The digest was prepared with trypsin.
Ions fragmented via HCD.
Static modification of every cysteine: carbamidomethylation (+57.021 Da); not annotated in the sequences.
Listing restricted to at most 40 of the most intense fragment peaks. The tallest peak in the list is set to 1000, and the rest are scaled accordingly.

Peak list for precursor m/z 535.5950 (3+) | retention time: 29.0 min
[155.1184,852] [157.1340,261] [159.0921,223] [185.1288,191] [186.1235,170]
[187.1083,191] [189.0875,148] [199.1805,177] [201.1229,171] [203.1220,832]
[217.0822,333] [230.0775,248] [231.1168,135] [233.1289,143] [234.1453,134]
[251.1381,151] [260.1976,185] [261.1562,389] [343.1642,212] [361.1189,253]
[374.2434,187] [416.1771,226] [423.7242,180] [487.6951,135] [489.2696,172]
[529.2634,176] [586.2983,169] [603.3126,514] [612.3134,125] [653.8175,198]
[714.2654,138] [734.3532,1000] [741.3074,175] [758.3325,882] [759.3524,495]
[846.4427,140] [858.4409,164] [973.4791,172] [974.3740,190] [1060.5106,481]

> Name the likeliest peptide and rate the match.
GKDDINDIMNDLNK (prob. 0.99)

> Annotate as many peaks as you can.
261.1562 (y2) | 374.2434 (y3) | 489.2696 (y4) | 603.3126 (y5) | 734.3532 (y6) | 186.1235 (b2) | 416.1771 (b4) | 529.2634 (b5) | 758.3325 (b7) | 586.2983 (y10-H2O++) | 741.3074 (b7-NH3) | 343.1642 (int DIN) | 361.1189 (int MND)